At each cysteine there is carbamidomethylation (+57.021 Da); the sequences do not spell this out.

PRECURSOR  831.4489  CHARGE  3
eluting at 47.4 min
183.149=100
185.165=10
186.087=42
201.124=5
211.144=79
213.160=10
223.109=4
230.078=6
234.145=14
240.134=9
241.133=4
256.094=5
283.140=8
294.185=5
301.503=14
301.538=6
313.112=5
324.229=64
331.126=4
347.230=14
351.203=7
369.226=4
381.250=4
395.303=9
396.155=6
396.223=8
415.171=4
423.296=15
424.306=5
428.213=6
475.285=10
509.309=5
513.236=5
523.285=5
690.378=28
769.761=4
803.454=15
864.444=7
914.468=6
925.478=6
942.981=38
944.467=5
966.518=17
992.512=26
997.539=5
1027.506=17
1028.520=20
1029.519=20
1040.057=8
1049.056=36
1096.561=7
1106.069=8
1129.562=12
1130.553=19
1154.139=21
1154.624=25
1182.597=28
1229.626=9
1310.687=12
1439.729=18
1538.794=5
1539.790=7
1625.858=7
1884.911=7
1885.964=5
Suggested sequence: GQPILVGTTSVEKSEYLSQQLSK
ID confidence: 99%
Elemental formula: C109H182N28O38; Calculated mass: 2491.3170 Da; Precursor error: +3.2 ppm; Backbone bonds with an ion: 17 of 22; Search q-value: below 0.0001; Precursor neutral mass: 2491.325 Da
Fragment ions: 324.23 (internal PIL) | 186.09 (b2) | 942.98 (y17²⁺) | 1049.06 (y19²⁺) | 1182.60 (y10) | 690.38 (y6) | 992.51 (y18²⁺) | 1154.14 (y21²⁺) | 1439.73 (y12) | 966.52 (y8) | 803.45 (y7) | 423.30 (internal PILV) | 234.15 (y2) | 347.23 (y3) | 1310.69 (y11) | 475.29 (y4) | 396.22 (b4) | 283.14 (b3) | 1040.06 (y19-H2O²⁺) | 1539.79 (y13 M+1) | 1625.86 (y14) | 914.47 (y16²⁺) | 509.31 (b5) | 1538.79 (y13)

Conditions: The sample comes from Streptomyces peucetius subsp. caesius. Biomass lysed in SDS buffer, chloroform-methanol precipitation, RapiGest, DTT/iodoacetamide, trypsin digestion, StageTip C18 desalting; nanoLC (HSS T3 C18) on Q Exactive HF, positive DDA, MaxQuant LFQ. Proteolysis: trypsin. Peptides were fragmented with HCD and the spectra were recorded on Q Exactive HF.